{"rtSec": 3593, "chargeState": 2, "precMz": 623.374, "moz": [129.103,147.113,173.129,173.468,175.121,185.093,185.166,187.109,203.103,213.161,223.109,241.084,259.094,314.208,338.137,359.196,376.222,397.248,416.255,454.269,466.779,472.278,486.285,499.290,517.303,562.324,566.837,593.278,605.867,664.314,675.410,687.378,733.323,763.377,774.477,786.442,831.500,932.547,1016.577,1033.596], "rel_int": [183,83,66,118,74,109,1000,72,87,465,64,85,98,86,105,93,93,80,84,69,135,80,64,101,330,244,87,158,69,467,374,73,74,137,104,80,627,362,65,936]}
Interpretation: LVTTGVLK[Carboxymethyl]QTK
How sure: 75%
Neutral mass: 1244.733 Da
Marked peaks: 147.113 = y1 | 376.222 = y3 | 562.324 = y4 | 675.410 = y5 | 774.477 = y6 | 831.500 = y7 | 416.255 = y7++ | 932.547 = y8 | 466.779 = y8++ | 1033.596 = y9 | 517.303 = y9++ | 566.837 = y10++ | 213.161 = b2 | 314.208 = b3 | 472.278 = b5 | 129.103 = y1-H2O | 359.196 = y3-NH3 | 1016.577 = y9-NH3 | 397.248 = b4-H2O | 454.269 = b5-H2O | 185.166 = a2 | 185.093 = internal TT-H2O | 203.103 = internal TT

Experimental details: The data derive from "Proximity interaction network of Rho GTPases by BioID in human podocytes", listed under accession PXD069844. Material from Homo sapiens was analysed. Cleaved with trypsin. Measured on Orbitrap Fusion.